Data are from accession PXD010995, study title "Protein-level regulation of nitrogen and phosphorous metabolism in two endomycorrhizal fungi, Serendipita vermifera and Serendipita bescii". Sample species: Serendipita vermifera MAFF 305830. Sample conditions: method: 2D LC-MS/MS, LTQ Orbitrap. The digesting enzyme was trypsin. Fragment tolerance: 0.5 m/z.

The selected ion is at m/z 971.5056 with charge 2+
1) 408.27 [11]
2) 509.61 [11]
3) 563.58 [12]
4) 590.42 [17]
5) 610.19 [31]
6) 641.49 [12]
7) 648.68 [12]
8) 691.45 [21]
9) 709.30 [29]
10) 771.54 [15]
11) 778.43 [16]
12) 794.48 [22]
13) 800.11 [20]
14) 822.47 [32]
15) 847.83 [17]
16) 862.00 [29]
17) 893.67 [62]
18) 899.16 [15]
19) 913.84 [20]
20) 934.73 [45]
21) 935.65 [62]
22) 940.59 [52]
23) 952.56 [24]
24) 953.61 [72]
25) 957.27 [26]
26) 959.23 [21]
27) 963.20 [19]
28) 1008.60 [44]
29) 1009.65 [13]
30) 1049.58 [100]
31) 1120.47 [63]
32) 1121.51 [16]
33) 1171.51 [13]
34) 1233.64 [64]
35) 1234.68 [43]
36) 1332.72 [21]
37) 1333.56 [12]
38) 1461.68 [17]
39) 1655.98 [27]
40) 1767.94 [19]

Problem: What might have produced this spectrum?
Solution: TLEHEVIADYNQQLLR, high, 99%

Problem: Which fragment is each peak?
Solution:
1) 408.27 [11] [none]
2) 509.61 [11] [none]
3) 563.58 [12] [none]
4) 590.42 [17] [none]
5) 610.19 [31] [b5]
6) 641.49 [12] [none]
7) 648.68 [12] [none]
8) 691.45 [21] [b6-H2O]
9) 709.30 [29] [b6]
10) 771.54 [15] [y6]
11) 778.43 [16] [none]
12) 794.48 [22] [a7]
13) 800.11 [20] [y13 2+]
14) 822.47 [32] [b7]
15) 847.83 [17] [none]
16) 862.00 [29] [none]
17) 893.67 [62] [b8]
18) 899.16 [15] [none]
19) 913.84 [20] [none]
20) 934.73 [45] [y7]
21) 935.65 [62] [none]
22) 940.59 [52] [none]
23) 952.56 [24] [none]
24) 953.61 [72] [none]
25) 957.27 [26] [none]
26) 959.23 [21] [none]
27) 963.20 [19] [none]
28) 1008.60 [44] [b9]
29) 1009.65 [13] [b9 M+1]
30) 1049.58 [100] [y8]
31) 1120.47 [63] [y9]
32) 1121.51 [16] [y9 M+1]
33) 1171.51 [13] [b10]
34) 1233.64 [64] [y10]
35) 1234.68 [43] [y10 M+1]
36) 1332.72 [21] [y11]
37) 1333.56 [12] [y11 M+1]
38) 1461.68 [17] [y12]
39) 1655.98 [27] [none]
40) 1767.94 [19] [b15]